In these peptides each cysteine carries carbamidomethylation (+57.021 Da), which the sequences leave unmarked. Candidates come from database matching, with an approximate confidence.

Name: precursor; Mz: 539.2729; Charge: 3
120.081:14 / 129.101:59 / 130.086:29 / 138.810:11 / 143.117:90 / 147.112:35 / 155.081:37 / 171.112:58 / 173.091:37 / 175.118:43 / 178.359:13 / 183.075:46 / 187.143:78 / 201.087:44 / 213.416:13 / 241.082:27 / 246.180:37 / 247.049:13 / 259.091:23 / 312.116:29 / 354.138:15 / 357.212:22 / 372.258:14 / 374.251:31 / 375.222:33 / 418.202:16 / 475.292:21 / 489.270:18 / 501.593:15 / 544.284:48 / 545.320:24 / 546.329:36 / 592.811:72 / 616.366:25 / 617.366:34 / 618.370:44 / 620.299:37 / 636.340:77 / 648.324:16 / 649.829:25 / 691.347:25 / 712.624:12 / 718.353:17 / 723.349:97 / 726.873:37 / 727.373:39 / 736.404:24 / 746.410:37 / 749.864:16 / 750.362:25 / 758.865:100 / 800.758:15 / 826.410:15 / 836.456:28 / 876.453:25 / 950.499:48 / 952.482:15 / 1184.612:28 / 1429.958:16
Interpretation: VAM(+15.99)NPHNTVFDAKR
Estimated probability: 99%
Could also be: -
Mods: oxidation on M3
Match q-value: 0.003
Protein match: Heat shock protein hsp-1 (hsp-1, P09446)
Position in protein: 59-72
Protein's organism: Caenorhabditis elegans
Measured neutral mass: 1614.797 Da
Specificity: one end was not made by the enzyme
Fragment ions:
| m/z | ion |
|---|---|
| 120.081 | imm(F) |
| 143.117 | a2 |
| 171.112 | b2 |
| 175.118 | y1 |
| 374.251 | y3 |
| 489.270 | y4 |
| 544.284 | y9²⁺ |
| 592.811 | y10²⁺ |
| 636.340 | y5 |
| 649.829 | y11²⁺ |
| 691.347 | y12-CH4SO²⁺ |
| 723.349 | y12²⁺ |
| 749.864 | y13-H2O²⁺ |
| 750.362 | y13-H2O²⁺ 13C |
| 758.865 | y13²⁺ |
| 836.456 | y7 |
| 950.499 | y8 |
| 1184.612 | y10 |

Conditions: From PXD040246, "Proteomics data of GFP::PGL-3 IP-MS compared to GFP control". Origin (species): Caenorhabditis elegans. Conditions of this sample: material: embryos; treatment: heat stress (26 °C); extract: GFP-Trap immunoprecipitation. The sample was digested using trypsin. Acquired on Orbitrap Exploris 480 with HCD.